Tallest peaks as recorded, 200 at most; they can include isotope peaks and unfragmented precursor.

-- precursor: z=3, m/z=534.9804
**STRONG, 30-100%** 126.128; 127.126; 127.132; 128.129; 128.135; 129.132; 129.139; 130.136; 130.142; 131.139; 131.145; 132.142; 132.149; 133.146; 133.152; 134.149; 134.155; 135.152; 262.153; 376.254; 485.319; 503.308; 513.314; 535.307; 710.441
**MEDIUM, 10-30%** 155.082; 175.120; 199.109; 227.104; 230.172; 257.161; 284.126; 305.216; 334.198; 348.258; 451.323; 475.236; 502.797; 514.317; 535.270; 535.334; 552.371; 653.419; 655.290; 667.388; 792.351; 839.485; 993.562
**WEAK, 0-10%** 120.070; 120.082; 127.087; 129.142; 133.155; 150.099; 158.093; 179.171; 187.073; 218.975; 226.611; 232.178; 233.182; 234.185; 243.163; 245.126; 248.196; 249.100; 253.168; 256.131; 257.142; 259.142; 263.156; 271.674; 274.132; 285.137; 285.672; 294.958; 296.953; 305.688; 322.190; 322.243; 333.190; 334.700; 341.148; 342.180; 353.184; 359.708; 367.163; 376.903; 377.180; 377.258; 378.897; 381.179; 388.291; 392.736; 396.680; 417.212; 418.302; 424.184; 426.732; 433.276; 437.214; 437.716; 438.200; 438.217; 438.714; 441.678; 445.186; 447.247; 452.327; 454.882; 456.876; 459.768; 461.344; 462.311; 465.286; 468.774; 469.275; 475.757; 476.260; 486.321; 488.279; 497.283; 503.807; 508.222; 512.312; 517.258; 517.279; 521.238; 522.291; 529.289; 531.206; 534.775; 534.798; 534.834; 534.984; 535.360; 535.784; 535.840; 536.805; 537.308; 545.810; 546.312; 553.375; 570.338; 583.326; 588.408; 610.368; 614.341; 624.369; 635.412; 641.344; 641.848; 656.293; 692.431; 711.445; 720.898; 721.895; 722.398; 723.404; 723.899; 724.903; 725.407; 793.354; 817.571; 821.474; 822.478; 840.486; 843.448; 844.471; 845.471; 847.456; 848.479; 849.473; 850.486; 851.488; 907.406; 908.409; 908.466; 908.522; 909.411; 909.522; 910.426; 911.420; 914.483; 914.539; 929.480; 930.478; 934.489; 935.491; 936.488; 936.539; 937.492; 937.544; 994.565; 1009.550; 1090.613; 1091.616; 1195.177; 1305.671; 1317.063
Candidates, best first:
* (+304.21)-AHPGPEGTTK(+304.21) (0.99)
Chemical formula: C58[13C]14H117N15[15N]4O21
Precursor error: +10.7 ppm
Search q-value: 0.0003
Protein match: Pecanex-like protein 1 (Pcnx1, Q9QYC1)
Organism: Mus musculus
Observed mass: 1601.919 Da
Order taken from the database: none
Ions assigned:
ion	m/z
reporter ion	126.128
int. PG-CO	127.087
reporter ion	127.126
reporter ion	127.132
reporter ion	128.129
reporter ion	128.135
reporter ion	129.132
reporter ion	129.139
reporter ion	129.142
reporter ion	130.136
reporter ion	130.142
reporter ion	131.139
reporter ion	131.145
reporter ion	132.142
reporter ion	132.149
reporter ion	133.146
reporter ion	133.152
reporter ion	133.155
reporter ion	134.149
reporter ion	134.155
reporter ion	135.152
int. PG	155.082
int. EG	187.073
int. PE-CO	199.109
int. PE	227.104
b2(2+)	257.161
int. GPE	284.126
tag ion	305.216
b3(2+)	305.688
b4(2+)	334.198
b4(2+) M+1	334.700
int. GPEG	341.148
a1	348.258
b1	376.254
b1 M+1	377.258
int. PGPE	381.179
int. PGPEG	438.200
b6(2+)	447.247
y1	451.323
y1 M+1	452.327
y6-H2O(2+)	459.768
y6(2+)	468.774
y6(2+) M+1	469.275
b7(2+)	475.757
b7(2+) M+1	476.260
a2	485.319
a2 M+1	486.321
y7-H2O(2+)	488.279
y7(2+)	497.283
b2	513.314
b2 M+1	514.317
b8-H2O(2+)	517.279
y8-H2O(2+)	536.805
y8-H2O(2+) M+1	537.308
y8(2+)	545.810
y8(2+) M+1	546.312
y2	552.371
y2 M+1	553.375
b3	610.368
y9(2+)	614.341
y3-H2O	635.412
y3	653.419
b4	667.388
y4-H2O	692.431
y4	710.441
y4 M+1	711.445
y5-H2O	821.474
y5-H2O M+1	822.478
y5	839.485
y5 M+1	840.486
y6	936.539
y6 M+1	937.544
y7	993.562
y7 M+1	994.565
y8	1090.613
y8 M+1	1091.616

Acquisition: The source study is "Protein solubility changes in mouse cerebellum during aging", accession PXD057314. Sample organism: Mus musculus. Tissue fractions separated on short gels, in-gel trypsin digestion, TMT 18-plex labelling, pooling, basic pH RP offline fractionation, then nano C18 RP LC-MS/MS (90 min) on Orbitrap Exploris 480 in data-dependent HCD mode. Sample details: run type: fraction series; material: cerebellum; fraction: 64. Enzyme used for proteolysis: trypsin. The mass spectrometer used was Orbitrap Exploris 480, with HCD as the fragmentation method.